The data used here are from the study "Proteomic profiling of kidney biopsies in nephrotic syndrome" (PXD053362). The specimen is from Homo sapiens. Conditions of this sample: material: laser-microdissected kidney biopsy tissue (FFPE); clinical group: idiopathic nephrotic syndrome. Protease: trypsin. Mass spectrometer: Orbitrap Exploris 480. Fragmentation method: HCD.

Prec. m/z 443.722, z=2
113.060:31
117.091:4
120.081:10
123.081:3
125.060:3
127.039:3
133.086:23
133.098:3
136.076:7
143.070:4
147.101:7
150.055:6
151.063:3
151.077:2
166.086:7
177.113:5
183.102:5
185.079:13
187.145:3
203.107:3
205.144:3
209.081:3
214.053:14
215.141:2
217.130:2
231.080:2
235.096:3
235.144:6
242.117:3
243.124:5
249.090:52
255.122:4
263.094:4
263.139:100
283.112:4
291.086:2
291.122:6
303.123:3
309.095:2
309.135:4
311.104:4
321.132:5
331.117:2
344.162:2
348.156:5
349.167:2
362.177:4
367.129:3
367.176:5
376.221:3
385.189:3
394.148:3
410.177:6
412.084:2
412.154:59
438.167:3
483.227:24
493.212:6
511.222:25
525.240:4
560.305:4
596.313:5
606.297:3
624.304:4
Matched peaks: 263.139 = y2 | 412.154 = b3 | 249.090 = b2 | 511.222 = b4 | 483.227 = a4 | 120.081 = immonium F | 166.086 = y1 | 136.076 = immonium Y | 493.212 = b4-H2O | 410.177 = internal M(+15.99)YV | 348.156 = b3-CH4SO | 596.313 = a5 | 283.112 = internal M(+15.99)Y-CO | 311.104 = internal M(+15.99)Y | 624.304 = b5 | 560.305 = b5-CH4SO | 606.297 = b5-H2O | 376.221 = y3 | 231.080 = b2-H2O
Rank 1: TM(+15.99)YVLPF
Estimated probability: 0.75
Alternatives: TM(+15.99)YVIPF, 0.25
The I/L forms fit the peaks equally well.